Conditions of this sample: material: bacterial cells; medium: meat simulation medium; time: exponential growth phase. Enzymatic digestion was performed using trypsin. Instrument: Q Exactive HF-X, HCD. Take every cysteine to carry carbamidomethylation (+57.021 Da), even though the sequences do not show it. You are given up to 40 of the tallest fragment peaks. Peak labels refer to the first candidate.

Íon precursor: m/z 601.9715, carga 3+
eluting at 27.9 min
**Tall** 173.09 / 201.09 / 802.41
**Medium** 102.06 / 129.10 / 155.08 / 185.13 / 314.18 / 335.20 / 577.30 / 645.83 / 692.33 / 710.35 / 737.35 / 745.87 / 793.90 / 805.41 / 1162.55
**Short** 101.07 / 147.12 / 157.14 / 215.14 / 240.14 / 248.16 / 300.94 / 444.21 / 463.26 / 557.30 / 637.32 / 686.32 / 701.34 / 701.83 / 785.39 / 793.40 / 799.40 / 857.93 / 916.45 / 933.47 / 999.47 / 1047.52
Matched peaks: 147.12 = y1, 248.16 = y2, 335.20 = y3, 463.26 = y4, 577.30 = y5, 692.33 = y6, 805.41 = y7, 933.47 = y8, 1047.52 = y9, 1162.55 = y10, 645.83 = y11^2, 710.35 = y12^2, 745.87 = y13^2, 802.41 = y14^2, 201.09 = b2, 314.18 = b3, 129.10 = y1-18, 916.45 = y8-17, 637.32 = y11-17^2, 701.34 = y12-18^2, 701.83 = y12-17^2, 737.35 = y13-17^2, 793.40 = y14-18^2, 793.90 = y14-17^2, 857.93 = y15-18^2, 173.09 = a2, 157.14 = LA-28 internal, 185.13 = LA internal, 444.21 = AEKD internal, 101.07 = immonium Q, 102.06 = immonium E
Peptide candidates:
1) AELAEKDNQLDNQSTK | 0.99
Theoretical neutral mass: 1802.8646 Da
Error: +15.5 ppm
Bond coverage: 14 of 15
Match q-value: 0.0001
From protein: Uncharacterized protein (RAK27_03275, A0AAW9JSW1)
Taxon: Carnobacterium maltaromaticum